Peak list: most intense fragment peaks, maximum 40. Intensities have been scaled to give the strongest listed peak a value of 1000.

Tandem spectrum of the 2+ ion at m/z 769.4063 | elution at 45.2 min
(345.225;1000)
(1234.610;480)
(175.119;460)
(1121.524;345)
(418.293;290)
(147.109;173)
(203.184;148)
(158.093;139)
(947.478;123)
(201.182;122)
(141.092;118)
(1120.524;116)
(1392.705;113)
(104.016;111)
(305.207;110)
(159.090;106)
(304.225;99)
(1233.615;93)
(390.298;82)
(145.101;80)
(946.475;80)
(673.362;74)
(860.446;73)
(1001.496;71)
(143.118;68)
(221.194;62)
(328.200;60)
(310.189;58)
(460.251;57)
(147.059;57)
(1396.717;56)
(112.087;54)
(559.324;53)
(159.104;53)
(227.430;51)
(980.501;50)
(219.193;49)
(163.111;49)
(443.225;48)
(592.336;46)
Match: [iTRAQ8plex]-IC[Propionamide]SWNVDGLR, probability 0.90
Precursor mass error: -2.9 ppm
Share of listed intensity explained: 49%
Backbone bonds with an ion: 7 of 9
Precursor neutral mass: 1536.798 Da
Residues whose order the peaks leave open: S3-W4, G8-L9
Explained peaks: 175.119 y_1+; 345.225 y_3+; 460.251 y_4+; 559.324 y_5+; 673.362 y_6+; 946.475 y_8+; 1120.524 y_9+; 418.293 b_1+; 592.336 b_2+; 158.093 y_1-NH3+; 328.200 y_3-NH3+; 443.225 y_4-NH3+; 390.298 a_1+; 112.087 imm. R-NH3; 159.090 imm. W

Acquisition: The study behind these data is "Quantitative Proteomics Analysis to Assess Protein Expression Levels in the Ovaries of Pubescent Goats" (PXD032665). The sample was obtained from Capra hircus. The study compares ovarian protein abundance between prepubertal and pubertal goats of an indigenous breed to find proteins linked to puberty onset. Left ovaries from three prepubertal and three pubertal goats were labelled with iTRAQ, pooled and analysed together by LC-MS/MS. Experimental condition: strain: Anhui white goat; material: ovary; itraq mix: prepubertal and pubertal ovaries. Digestion was done with trypsin. Instrument: Q Exactive HF.